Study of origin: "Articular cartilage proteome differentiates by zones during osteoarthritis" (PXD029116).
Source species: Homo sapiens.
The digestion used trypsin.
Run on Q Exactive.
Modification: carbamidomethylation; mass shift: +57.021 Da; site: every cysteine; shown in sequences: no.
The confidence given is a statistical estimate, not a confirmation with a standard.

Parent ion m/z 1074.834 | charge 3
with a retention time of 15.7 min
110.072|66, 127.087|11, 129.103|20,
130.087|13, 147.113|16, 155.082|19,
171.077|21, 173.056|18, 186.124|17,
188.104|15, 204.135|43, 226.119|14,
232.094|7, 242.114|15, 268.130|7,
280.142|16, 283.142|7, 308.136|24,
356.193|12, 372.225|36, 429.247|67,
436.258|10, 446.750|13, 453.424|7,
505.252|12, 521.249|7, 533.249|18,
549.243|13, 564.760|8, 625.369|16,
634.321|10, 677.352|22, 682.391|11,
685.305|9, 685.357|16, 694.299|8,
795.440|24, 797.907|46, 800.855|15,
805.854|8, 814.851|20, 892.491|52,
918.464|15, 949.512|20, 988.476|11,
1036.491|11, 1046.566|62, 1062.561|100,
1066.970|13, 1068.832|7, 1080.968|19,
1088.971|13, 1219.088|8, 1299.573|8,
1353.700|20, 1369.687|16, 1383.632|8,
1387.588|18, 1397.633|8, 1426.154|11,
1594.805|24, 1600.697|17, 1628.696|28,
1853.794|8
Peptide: DGSP(ox)GGKGDRGENGSP(ox)GAPGAP(ox)GHP(ox)GPP(ox)GPVGPAGK 15%; DGSP(ox)GGKGDRGENGSP(ox)GAP(ox)GAP(ox)GHPGPP(ox)GPVGPAGK 10%; DGSP(ox)GGKGDRGENGSP(ox)GAP(ox)GAPGHP(ox)GPP(ox)GPVGPAGK 10%
Precursor neutral mass: 3221.480 Da
Fragment matches under the best match:
m/z 147.113: y1
m/z 204.135: y2
m/z 372.225: y4
m/z 429.247: y5
m/z 625.369: y7
m/z 682.391: y8
m/z 795.440: y9
m/z 892.491: y10
m/z 446.750: y10++
m/z 949.512: y11
m/z 1062.561: y12
m/z 1369.687: y15
m/z 1594.805: y18
m/z 797.907: y18++
m/z 918.464: y21++
m/z 988.476: y33+++
m/z 1036.491: y35+++
m/z 173.056: b2
m/z 1387.588: b15
m/z 694.299: b15++
m/z 1628.696: b18
m/z 814.851: b18++
m/z 1853.794: b21
m/z 1080.968: b24++
m/z 1299.573: b29++
m/z 1397.633: b31++
m/z 129.103: y1-H2O
m/z 130.087: y1-NH3
m/z 186.124: y2-H2O
m/z 232.094: a3
m/z 1600.697: a18
m/z 1068.832: prec-H2O+++
m/z 127.087: internal PG-CO
m/z 155.082: internal PG
m/z 171.077: internal P(ox)G
m/z 226.119: internal GAP
m/z 242.114: internal P(ox)GA
m/z 268.130: internal P(ox)GP
m/z 283.142: internal GAPG
m/z 308.136: internal P(ox)GH
m/z 356.193: internal P(ox)GGK
m/z 533.249: internal PGAP(ox)GH
m/z 110.072: immonium H